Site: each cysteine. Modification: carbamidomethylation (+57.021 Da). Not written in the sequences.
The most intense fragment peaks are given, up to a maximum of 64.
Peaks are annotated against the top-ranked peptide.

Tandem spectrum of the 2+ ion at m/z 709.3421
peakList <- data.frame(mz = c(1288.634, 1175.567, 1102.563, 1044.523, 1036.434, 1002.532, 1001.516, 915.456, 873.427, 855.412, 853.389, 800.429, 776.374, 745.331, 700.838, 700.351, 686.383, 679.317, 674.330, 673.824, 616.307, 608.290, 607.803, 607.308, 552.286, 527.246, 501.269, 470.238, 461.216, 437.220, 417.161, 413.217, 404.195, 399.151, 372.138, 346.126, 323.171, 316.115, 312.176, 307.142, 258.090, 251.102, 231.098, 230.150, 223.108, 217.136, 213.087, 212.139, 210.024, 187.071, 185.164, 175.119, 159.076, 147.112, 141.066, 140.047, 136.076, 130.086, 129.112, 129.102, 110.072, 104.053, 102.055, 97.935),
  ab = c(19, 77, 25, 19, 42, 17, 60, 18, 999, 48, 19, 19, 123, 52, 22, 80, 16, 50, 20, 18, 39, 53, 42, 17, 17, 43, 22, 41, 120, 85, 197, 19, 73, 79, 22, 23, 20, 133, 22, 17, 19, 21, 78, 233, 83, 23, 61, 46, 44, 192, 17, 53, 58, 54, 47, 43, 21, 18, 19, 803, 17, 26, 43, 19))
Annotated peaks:
147.112	y1
307.142	y2
404.195	y3
461.216	y4
608.290	y5
679.317	y6
776.374	y7
873.427	y8
437.220	y8++
1001.516	y9
501.269	y9++
1102.563	y10
616.307	y11++
673.824	y12++
187.071	b2
316.115	b3
417.161	b4
129.102	y1-H2O
130.086	y1-NH3
607.308	y11-H2O++
607.803	y11-NH3++
399.151	b4-H2O
527.246	b5-H2O
159.076	a2
212.139	TK-H2O internal
213.087	ET-H2O internal
230.150	TK internal
231.098	ET internal
258.090	PC internal
346.126	DET internal
413.217	PPAF internal
470.238	PPAFG internal
102.055	imm(E)
674.330	y12++ isotope
Plausible peptides:
1) ADETKPPAFGPCK (confidence 99%)
Modifications: only the fixed ones
Calculated mass: 1416.6708 Da
Precursor mass error: -0.8 ppm
Intensity explained: 80%
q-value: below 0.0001
Protein: Fumarylacetoacetase (NEMVEDRAFT_v1g241460, A7RY01)
Protein's organism: Nematostella vectensis
Residues whose order the peaks leave open: none

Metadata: Organism of origin: Nematostella vectensis. Proteolysis was carried out with trypsin. Peptides were fragmented with HCD and the spectra were recorded on Q Exactive.